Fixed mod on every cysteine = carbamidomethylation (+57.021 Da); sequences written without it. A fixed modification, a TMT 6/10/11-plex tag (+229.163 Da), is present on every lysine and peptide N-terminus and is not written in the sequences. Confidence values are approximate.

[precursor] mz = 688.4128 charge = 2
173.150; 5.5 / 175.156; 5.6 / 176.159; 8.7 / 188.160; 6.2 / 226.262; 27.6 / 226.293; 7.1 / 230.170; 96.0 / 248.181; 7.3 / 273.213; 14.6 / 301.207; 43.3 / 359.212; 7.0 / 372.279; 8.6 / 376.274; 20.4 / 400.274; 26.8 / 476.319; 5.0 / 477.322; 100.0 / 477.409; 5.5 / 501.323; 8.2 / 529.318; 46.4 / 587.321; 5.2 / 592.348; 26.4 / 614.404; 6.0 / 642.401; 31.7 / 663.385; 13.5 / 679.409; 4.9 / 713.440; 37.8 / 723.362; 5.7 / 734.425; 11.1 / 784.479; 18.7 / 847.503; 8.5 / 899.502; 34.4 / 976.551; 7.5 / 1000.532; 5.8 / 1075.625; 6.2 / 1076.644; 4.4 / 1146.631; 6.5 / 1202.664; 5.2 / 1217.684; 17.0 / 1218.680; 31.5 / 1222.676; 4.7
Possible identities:
1. AVELAAN(deam)TK (near certain, 99%)
Elemental formula: C55[13C]8H108N12[15N]2O19; Theoretical neutral mass: 1374.8124 Da; Explained intensity: 77%; Cleavages seen: 8 of 8; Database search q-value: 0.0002; From protein: Transketolase (TKT, P29401); Precursor neutral mass: 1374.811 Da
Peak annotations:
173.150; 5.5 <unassigned> / 175.156; 5.6 <unassigned> / 176.159; 8.7 <unassigned> / 188.160; 6.2 <unassigned> / 226.262; 27.6 <unassigned> / 226.293; 7.1 <unassigned> / 230.170; 96.0 <intact tag> / 248.181; 7.3 <unassigned> / 273.213; 14.6 <a_1> / 301.207; 43.3 <b_1> / 359.212; 7.0 <unassigned> / 372.279; 8.6 <a_2> / 376.274; 20.4 <y_1> / 400.274; 26.8 <b_2> / 476.319; 5.0 <unassigned> / 477.322; 100.0 <y_2> / 477.409; 5.5 <unassigned> / 501.323; 8.2 <a_3> / 529.318; 46.4 <b_3> / 587.321; 5.2 <unassigned> / 592.348; 26.4 <y_3> / 614.404; 6.0 <a_4> / 642.401; 31.7 <b_4> / 663.385; 13.5 <y_4> / 679.409; 4.9 <precursor-H2O++> / 713.440; 37.8 <b_5> / 723.362; 5.7 <unassigned> / 734.425; 11.1 <y_5> / 784.479; 18.7 <b_6> / 847.503; 8.5 <y_6> / 899.502; 34.4 <b_7> / 976.551; 7.5 <y_7> / 1000.532; 5.8 <unassigned> / 1075.625; 6.2 <y_8> / 1076.644; 4.4 <unassigned> / 1146.631; 6.5 <unassigned> / 1202.664; 5.2 <unassigned> / 1217.684; 17.0 <unassigned> / 1218.680; 31.5 <unassigned> / 1222.676; 4.7 <unassigned>

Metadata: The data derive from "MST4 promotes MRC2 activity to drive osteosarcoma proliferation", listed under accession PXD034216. The sample comes from Homo sapiens. Experimental condition: strain: SaOS-2; material: osteosarcoma cells; tmt mix: MST4 overexpression and empty vector control, three replicates each. The digesting enzyme was trypsin. Tandem mass spectra were obtained on Orbitrap Fusion by means of HCD fragmentation.